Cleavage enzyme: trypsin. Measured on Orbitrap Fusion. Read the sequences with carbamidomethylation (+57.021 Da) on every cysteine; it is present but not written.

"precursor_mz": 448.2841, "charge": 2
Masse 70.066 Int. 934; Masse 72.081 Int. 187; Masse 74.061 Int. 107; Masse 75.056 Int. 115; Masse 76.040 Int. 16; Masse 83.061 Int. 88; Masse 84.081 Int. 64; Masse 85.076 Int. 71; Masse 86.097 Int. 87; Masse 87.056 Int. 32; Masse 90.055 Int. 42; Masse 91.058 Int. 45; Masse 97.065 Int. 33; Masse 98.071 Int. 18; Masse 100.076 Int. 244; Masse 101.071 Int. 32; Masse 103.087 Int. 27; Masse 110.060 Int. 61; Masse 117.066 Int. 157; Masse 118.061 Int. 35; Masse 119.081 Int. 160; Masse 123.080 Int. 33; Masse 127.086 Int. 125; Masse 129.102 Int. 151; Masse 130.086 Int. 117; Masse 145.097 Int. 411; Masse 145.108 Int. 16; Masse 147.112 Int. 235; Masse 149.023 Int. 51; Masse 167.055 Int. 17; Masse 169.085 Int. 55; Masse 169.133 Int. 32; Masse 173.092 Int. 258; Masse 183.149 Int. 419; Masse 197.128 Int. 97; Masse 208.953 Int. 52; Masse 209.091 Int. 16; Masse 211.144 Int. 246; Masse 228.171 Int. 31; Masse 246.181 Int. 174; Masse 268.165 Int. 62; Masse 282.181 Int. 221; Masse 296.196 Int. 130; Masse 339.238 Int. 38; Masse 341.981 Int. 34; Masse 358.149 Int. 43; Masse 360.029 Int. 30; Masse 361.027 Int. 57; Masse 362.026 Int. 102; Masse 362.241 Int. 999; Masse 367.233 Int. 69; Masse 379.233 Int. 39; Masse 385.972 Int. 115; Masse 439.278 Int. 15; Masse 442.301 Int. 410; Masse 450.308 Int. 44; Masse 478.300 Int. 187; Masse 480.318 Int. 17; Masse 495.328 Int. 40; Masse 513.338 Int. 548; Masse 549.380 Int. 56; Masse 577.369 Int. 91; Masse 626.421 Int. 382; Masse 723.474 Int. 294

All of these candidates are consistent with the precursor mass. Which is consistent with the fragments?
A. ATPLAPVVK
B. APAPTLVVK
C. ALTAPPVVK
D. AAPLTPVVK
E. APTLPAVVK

The answer is ATPLAPVVK, option A. Matching the b and y ions to the spectrum gives 8 for A, 2 for B, 3 for C, 3 for D and 4 for E.

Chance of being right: 0.99
Fragment matches:
immonium P 70.066
immonium V 72.081
immonium T 74.061
immonium K-NH3 84.081
immonium L/I 86.097
y1-H2O 129.102
y1-NH3 130.086
a2 145.097
y1 147.112
int(PV-CO) 169.133
b2 173.092
int(PL-CO) 183.149
int(PV) 197.128
int(PL) 211.144
y2-H2O 228.171
y2 246.181
int(APV) 268.165
int(PLA) 282.181
int(PVV) 296.196
y7(2+) 362.241
int(APVV) 367.233
int(PLAP) 379.233
p-H2O(2+) 439.278
y4 442.301
int(PLAPV) 478.300
y5 513.338
int(PLAPVV) 577.369
y6 626.421
y7 723.474